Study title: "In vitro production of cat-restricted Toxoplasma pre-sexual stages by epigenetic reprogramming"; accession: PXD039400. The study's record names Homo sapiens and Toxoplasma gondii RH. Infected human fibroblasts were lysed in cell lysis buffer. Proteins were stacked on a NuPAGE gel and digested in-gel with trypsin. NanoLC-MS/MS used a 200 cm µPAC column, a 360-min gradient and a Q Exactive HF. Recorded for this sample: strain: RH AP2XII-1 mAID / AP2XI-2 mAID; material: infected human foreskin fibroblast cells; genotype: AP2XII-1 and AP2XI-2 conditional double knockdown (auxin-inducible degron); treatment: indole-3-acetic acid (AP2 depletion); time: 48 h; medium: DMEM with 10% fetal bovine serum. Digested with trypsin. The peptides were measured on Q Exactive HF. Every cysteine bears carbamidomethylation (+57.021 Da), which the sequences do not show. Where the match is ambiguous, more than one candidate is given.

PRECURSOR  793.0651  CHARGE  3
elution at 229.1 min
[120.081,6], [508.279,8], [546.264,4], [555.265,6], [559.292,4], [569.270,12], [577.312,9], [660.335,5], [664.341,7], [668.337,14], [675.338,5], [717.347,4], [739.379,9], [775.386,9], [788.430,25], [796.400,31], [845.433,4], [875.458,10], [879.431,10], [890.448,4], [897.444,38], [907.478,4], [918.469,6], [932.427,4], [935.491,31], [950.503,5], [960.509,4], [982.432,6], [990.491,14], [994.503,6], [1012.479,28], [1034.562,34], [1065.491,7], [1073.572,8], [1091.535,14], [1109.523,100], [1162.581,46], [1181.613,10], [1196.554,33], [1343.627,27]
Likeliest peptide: KPSTFNLFVFSPDTGAVSGSYR
Assignment confidence: confident
Next best: none
PTMs: none
Precursor error: -0.6 ppm
Source protein: Alpha-L-iduronidase (IDUA, P35475)
Species: Homo sapiens
Observed mass: 2376.173 Da
Residues whose order the peaks leave open: K1-N6, S18-R22
Assigned peaks: 120.081 = F immonium | 546.264 = y11-H2O^2 | 555.265 = y11^2 | 569.270 = y5 | 660.335 = int(PSTFNL) | 668.337 = y6 | 675.338 = b6 | 739.379 = y7 | 788.430 = b7 | 796.400 = y8 | 879.431 = y9-H2O | 897.444 = y9 | 918.469 = b8-NH3 | 935.491 = b8 | 1012.479 = y10 | 1034.562 = b9 | 1109.523 = y11 | 1181.613 = b10 | 1196.554 = y12 | 1343.627 = y13